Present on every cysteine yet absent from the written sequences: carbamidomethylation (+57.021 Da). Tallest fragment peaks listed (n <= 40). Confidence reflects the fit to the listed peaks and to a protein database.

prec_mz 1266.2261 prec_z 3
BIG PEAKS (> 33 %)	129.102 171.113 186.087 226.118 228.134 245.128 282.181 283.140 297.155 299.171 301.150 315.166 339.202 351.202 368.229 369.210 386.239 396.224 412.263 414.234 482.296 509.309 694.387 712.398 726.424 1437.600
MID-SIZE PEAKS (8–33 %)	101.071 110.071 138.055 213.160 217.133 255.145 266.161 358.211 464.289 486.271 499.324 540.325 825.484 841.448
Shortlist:
1. LGGSVLGQIPFLQNCEDEDS(ph)DEDDELDSVQHKK (confidence 0.90)
Formula: C155H243N42O65PS
Calculated mass: 3795.6459 Da
Intensity explained: 76%
Bond coverage: 10 of 32
Protein match: Striatin-4 (STRN4, Q9NRL3)
Position in protein: 257-289
Observed mass: 3795.656 Da
Peak labels: imm(Q) (101.071); imm(H) (110.071); y1-H2O (129.102); b2 (171.113); internal-GQ (186.087); internal-VL (213.160); internal-PF-CO (217.133); b3 (228.134); internal-PF (245.128); internal-HK (266.161); b4-H2O (297.155); internal-LGQ (299.171); internal-GGSV (301.150); b4 (315.166); internal-QIP (339.202); internal-IPF (358.211); a5 (386.239); b5-H2O (396.224); y3 (412.263); b5 (414.234); internal-QIPF (486.271); b6-H2O (509.309); y4 (540.325); b8-H2O (694.387); b8 (712.398); y6 (726.424); b9 (825.484); y7 (841.448); y24-H3PO4 2+ (1437.600)

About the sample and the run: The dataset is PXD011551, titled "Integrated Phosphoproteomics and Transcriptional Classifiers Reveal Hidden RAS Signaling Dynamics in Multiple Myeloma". Sample: Homo sapiens. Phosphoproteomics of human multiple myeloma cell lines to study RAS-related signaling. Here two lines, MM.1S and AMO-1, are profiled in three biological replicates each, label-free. The sample: health: multiple myeloma; strain: AMO-1; extract: phosphopeptide enrichment (Fe3+-IMAC). The digest was prepared with trypsin. Fragmentation was carried out by HCD, with Q Exactive Plus as the instrument.